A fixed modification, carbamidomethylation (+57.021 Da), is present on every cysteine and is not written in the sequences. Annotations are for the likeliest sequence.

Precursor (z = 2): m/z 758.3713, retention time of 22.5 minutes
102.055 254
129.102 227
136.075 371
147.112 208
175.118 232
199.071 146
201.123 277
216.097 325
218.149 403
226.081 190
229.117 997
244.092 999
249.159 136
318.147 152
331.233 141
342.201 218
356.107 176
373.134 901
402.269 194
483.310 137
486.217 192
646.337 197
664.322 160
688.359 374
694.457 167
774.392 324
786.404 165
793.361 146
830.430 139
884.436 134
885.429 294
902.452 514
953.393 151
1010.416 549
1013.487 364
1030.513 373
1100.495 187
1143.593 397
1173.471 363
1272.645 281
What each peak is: [(147.112, "y1+ +K"), (218.149, "y2+ +A"), (331.233, "y3+ +I"), (402.269, "y4+ +A"), (646.337, "y6+ +DE"), (774.392, "y7+ +Q"), (902.452, "y8+ +Q"), (1030.513, "y9+ +Q"), (1143.593, "y10+ +L"), (1272.645, "y11+ +E"), (244.092, "b2+ +NE"), (373.134, "b3+ +E"), (486.217, "b4+ +L"), (129.102, "y1-H2O+"), (201.123, "y2-NH3+"), (884.436, "y8-H2O+"), (885.429, "y8-NH3+"), (1013.487, "y9-NH3+"), (226.081, "b2-H2O+"), (356.107, "b3-NH3+"), (216.097, "a2+"), (102.055, "immonium E")]
Suggested sequence: NEELQQQDEAIAK
Probability correct: 0.99
Modified residues: none; Formula: C62H102N18O26; Error: +4.5 ppm; Intensity explained: 61%; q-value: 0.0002; Protein match: Myosin heavy chain, striated muscle-like isoform X1 (LOC116299520, A0A6P8IE54); Protein positions: 969-981; Termini: one end was not made by the enzyme

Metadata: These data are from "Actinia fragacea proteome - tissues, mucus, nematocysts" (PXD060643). Species sampled: Actinia fragacea. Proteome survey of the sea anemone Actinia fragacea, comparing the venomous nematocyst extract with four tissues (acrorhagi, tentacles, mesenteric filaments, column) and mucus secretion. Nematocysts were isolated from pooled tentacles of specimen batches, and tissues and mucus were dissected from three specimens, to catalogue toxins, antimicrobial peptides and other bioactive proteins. Recorded for this sample: extract: SDT buffer protein extract, trypsin digest. Digest: trypsin. Note that the instrument was Q Exactive HF.